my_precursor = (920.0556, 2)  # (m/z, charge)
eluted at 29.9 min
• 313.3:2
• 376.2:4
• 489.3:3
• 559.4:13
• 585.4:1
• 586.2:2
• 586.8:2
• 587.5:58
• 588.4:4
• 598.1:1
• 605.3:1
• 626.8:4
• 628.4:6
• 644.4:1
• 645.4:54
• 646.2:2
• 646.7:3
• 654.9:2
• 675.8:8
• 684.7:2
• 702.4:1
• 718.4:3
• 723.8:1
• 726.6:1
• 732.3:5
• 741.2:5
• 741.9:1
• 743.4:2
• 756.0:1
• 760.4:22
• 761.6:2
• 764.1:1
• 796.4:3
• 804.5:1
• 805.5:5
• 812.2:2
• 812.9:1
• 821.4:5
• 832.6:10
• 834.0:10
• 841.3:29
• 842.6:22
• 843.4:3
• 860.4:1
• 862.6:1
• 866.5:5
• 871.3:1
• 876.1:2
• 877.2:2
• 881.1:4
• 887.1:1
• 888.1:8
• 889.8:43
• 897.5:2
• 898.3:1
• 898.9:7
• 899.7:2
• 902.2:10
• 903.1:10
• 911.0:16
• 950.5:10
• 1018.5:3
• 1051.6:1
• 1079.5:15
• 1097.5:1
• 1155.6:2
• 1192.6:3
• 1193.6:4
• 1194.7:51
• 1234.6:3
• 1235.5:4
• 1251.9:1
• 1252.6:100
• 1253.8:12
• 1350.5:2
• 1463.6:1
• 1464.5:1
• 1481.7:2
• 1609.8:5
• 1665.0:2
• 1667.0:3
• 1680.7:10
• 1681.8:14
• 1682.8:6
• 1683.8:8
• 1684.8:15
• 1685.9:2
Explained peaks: 376.2 is y_1 +K(tmt) | 489.3 is y_2 +L | 645.4 is y_3 +R | 760.4 is y_4 +D | 889.8 is y_5 +E | 1018.5 is y_6 +E | 1252.6 is y_8 +PH | 626.8 is y_8^2 | 587.5 is b_1 +(tmt)-K(tmt) | 821.4 is b_3 +PH | 950.5 is b_4 +E | 1079.5 is b_5 +E | 1194.7 is b_6 +D | 675.8 is b_7^2 +R | 732.3 is b_8^2 +L | 628.4 is y_3-17 | 1234.6 is y_8-18 | 1235.5 is y_8-17 | 559.4 is a_1 | 911.0 is precursor-18^2 | 588.4 is b_1+i | 646.2 is y_3+i | 761.6 is y_4+i | 1253.8 is y_8+i
Best hit: (tmt)-K(tmt)PHEEDRLK(tmt)
Estimated confidence: 99%
Calculated mass: 1838.0983 Da; Share of listed intensity explained: 63%; Bond coverage: 7 of 8; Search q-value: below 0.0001; Species: Mus musculus

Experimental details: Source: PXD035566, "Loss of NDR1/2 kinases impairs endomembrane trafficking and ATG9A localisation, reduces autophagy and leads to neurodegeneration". Material from Mus musculus was analysed. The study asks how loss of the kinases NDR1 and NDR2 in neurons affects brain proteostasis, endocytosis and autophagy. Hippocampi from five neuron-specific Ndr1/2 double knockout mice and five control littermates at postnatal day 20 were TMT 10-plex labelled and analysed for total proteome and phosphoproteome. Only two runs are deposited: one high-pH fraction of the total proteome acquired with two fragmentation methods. Hippocampus lysis, trypsin digestion, TMT 10-plex labelling, pooling, C18 cleanup, sequential TiO2/Fe-NTA phosphoenrichment (flow-through for total proteome), high-pH reversed-phase fractionation; DDA on Orbitrap Eclipse with HCD MS2 or SPS MS3. Recorded for this sample: strain: C57BL/6J background; material: hippocampus; time: postnatal day 20; extract: total proteome (phospho-enrichment flow-through), high-pH reversed-phase fraction; tmt mix: 5 control and 5 Ndr1/2 double knockout hippocampi; fraction: high-pH fraction 4. The peptides come from proteins digested with trypsin. MS/MS on Orbitrap Eclipse, fragmentation by CID. MS2 resolution: low (0.5 m/z tolerance).